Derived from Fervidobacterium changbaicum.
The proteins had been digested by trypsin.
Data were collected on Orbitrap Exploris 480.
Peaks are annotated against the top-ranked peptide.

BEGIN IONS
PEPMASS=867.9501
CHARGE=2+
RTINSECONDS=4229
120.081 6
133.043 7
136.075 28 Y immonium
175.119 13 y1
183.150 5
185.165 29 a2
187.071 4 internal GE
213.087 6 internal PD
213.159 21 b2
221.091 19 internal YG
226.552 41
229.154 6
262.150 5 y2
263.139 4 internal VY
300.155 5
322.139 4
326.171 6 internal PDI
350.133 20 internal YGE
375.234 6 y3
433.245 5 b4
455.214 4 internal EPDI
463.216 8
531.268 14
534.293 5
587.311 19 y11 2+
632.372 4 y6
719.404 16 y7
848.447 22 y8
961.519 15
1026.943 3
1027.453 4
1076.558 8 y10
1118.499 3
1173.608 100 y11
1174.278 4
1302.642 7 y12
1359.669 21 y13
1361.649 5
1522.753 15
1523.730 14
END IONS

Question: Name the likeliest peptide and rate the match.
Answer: LVYGEPDIESSAVLSR
Assignment confidence: secure, 99%
Not ruled out: none close